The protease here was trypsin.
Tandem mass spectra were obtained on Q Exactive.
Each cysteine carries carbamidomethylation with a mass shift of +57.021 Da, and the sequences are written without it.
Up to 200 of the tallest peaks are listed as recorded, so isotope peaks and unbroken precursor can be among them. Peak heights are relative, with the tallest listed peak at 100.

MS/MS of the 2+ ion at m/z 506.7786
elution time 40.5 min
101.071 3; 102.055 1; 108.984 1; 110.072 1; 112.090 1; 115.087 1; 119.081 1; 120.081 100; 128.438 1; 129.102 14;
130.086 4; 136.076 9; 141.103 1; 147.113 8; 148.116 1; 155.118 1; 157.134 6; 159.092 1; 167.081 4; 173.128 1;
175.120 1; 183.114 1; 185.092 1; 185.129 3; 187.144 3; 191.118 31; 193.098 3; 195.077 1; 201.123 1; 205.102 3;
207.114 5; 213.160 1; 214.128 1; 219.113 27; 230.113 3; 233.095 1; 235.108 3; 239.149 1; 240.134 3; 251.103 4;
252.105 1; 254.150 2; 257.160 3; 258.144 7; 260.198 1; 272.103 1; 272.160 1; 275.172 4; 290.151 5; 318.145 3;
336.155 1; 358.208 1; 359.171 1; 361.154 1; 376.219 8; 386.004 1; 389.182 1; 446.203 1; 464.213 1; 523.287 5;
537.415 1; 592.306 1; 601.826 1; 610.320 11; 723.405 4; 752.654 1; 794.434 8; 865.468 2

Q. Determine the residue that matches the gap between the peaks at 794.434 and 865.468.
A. They sit 71.034 apart, and that matches alanine (A) (residue mass 71.037).

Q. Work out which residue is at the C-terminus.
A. K, that is, lysine.

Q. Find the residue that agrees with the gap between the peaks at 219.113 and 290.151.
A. A difference of 71.038 is observed; it matches alanine (A), residue mass 71.037.

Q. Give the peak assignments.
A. 101.071 Imm-Q, 120.081 Imm-F, 129.102 y1-H2O, 130.086 y1-NH3, 147.113 y1, 148.116 y1 iso1, 157.134 int(AI-CO), 173.128 int(IS-CO), 183.114 int(IS-H2O), 185.129 int(AI), 191.118 a2, 201.123 int(IS), 207.114 int(SF-CO), 219.113 b2, 230.113 int(TQ), 235.108 int(SF), 254.150 int(AIS-H2O), 257.160 y2-H2O, 258.144 y2-NH3, 272.160 int(AIS), 275.172 y2, 290.151 b3, 318.145 int(SFT-H2O), 336.155 int(SFT), 358.208 y3-H2O, 376.219 y3, 464.213 int(SFTQ), 523.287 y4, 592.306 y5-H2O, 610.320 y5, 723.405 y6, 794.434 y7, 865.468 y8

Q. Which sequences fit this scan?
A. FAAISFTQK 99%

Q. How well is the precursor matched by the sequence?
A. We calculate m/z 506.7767, so the error is +3.7 ppm.

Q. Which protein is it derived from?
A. Uncharacterized protein (TPE_0394, S5ZS52, Treponema pedis), residues 131 to 139.